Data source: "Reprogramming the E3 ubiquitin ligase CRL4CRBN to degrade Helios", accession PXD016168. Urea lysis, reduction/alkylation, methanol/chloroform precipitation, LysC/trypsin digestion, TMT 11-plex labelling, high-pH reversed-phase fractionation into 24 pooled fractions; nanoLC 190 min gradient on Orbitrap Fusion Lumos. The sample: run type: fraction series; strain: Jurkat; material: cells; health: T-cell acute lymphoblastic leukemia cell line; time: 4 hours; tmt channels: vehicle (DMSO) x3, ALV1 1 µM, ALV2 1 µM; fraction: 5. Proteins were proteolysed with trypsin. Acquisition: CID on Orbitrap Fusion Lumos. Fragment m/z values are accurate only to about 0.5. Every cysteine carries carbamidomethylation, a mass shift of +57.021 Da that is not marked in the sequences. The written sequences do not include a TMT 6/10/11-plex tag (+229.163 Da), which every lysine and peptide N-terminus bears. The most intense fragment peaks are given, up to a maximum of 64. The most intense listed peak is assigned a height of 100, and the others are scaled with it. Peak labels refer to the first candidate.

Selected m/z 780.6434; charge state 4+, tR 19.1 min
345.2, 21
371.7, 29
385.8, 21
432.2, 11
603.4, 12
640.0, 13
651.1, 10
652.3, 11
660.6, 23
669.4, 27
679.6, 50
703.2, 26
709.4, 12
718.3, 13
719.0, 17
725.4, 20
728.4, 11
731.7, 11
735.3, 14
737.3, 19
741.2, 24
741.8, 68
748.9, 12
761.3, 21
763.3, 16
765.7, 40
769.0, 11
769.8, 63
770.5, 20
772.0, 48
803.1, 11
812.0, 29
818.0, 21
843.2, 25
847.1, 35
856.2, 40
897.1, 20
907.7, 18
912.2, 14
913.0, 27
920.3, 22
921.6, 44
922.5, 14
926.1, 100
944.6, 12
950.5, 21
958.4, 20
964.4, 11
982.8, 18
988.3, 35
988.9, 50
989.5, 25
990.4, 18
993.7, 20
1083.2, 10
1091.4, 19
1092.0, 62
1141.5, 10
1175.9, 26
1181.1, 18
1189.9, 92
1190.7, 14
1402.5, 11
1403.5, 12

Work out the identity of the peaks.
669.4 is y6, 770.5 is y7 +T, 385.8 is y7^2+, 1141.5 is y11, 640.0 is y12^2+ +H, 748.9 is y14^2+ +SM, 843.2 is y16^2+ +TS, 907.7 is y17^2+ +E, 958.4 is y18^2+ +T, 993.7 is y19^2+ +A, 1092.0 is y21^2+ +PV, 761.3 is y22^3+ +V, 1189.9 is y23^2+ +P, 897.1 is y26^3+ +PGR, 926.1 is y27^3+ +S, 345.2 is b1 +D, 432.2 is b2 +S, 371.7 is b5^2+ +PGR, 603.4 is b10^2+, 718.3 is b12^2+ +TE, 769.0 is b13^2+ +T, 856.2 is b15^2+ +SS, 921.6 is b16^2+ +M, 660.6 is b17^3+ +H, 679.6 is b18^3+ +G, 703.2 is b19^3+ +A, 1175.9 is b21^2+ +NE, 818.0 is b22^3+ +T, 950.5 is b26^3+, 982.8 is b27^3+ +P, 652.3 is y6-17, 725.4 is b5-17, 847.1 is b15-18^2+

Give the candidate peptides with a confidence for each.
DSPGRPVPVATETSSMHGANETPSGRPR
Confidence in the match: confident

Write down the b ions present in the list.
b1, b2, b5, b10, b12, b13, b15, b16, b17, b18, b19, b21, b22, b26 and b27.